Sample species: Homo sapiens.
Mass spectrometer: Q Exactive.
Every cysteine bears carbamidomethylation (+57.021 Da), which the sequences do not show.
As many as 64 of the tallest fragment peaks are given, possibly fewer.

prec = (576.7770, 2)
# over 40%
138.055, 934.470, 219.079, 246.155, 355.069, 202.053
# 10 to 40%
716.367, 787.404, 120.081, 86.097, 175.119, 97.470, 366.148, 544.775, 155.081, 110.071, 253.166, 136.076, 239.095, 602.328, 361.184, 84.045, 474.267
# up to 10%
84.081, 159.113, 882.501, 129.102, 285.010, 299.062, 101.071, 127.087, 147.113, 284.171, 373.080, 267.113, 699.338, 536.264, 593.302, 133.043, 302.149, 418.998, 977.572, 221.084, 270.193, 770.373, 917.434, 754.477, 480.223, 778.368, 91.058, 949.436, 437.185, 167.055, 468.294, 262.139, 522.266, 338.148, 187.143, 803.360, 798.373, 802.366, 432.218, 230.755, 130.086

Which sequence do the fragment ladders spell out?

Taking the precursor at m/z 576.7770 with its charge of 2+, we get a neutral mass of 1151.539 Da.

y ladder, read from the C-terminal end, beginning with water plus a proton (19.018):
y1 175.119: +156.101 = R
y2 246.155: +71.036 = A
y3 361.184: +115.029 = D
y4 474.267: +113.083 = L/I
y5 602.328: +128.061 = Q
y6 716.367: +114.039 = N
y7 787.404: +71.037 = A
y8 934.470: +147.066 = F
From the last y ion to the whole peptide (MH+): 218.08 = a gap that could be A + M(+15.99), or M + S

We read the b series from the N-terminus, starting from a proton (1.007):
b2 219.079: +218.072 = a gap that could be A + M(+15.99), or M + S
b3 366.148: +147.069 = F
b4 437.185: +71.037 = A

Result: <gap 218.072>FANQLDAR, incomplete where a mass is shown. I and L are not distinguished.

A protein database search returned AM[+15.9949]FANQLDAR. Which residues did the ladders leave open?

AM[+15.9949] weighs 218.073, for the gap of 218.072.
Total: 1151.539 Da calculated, 1151.539 Da from the precursor.

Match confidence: 0.99
Peak identities:
* 175.119 = y1+
* 246.155 = y2+
* 361.184 = y3+
* 474.267 = y4+
* 602.328 = y5+
* 716.367 = y6+
* 787.404 = y7+
* 934.470 = y8+
* 219.079 = b2+
* 366.148 = b3+
* 437.185 = b4+
* 699.338 = y6-NH3+
* 770.373 = y7-NH3+
* 155.081 = b2-CH4SO+
* 302.149 = b3-CH4SO+
* 338.148 = a3+
* 544.775 = precursor-CH4SO++
* 84.045 = immonium Q-NH3
* 86.097 = immonium L/I
* 101.071 = immonium Q
* 120.081 = immonium F